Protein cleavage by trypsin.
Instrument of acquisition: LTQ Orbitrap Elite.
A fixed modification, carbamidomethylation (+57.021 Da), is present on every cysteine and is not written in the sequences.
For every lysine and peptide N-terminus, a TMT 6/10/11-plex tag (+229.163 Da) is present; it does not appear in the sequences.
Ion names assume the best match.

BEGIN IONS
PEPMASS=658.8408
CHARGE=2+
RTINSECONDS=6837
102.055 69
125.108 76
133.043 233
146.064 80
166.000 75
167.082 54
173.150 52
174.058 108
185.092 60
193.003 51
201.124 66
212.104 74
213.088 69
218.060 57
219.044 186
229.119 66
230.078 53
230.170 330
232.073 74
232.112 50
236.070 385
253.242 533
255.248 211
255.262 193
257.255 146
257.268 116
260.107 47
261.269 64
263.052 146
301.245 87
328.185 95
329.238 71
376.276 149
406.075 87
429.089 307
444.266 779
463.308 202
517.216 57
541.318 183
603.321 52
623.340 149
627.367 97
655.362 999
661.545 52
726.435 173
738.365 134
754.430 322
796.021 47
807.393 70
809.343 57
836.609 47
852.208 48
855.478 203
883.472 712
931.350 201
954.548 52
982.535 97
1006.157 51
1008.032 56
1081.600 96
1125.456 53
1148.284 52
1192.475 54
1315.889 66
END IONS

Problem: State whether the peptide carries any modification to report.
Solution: No, none.

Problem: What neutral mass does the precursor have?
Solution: Neutral mass: 1315.667 Da; formula: (m/z − 1.00728) × 2.

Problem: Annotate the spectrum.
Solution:
mz,ion
236.070,y2 +CG
329.238,b1 +V
444.266,b2 +D
541.318,b3 +P
655.362,b4 +N
754.430,b5 +V
883.472,b6 +E
982.535,b7 +V
1081.600,b8 +V
218.060,y2-H2O
301.245,a1
627.367,a4
726.435,a5
855.478,a6
954.548,a7
328.185,internal VEV
102.055,Imm-E
133.043,Imm-C(cam)
230.170,whole tag

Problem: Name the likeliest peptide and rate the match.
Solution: {"VDPNVEVVCG": "99%"}

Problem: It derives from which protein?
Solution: Triosephosphate isomerase (A0A3Q2DJX4), residues 32 to 41.

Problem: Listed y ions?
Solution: y2.

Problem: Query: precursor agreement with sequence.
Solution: From the calculated m/z, 658.8395, an error of +1.9 ppm follows.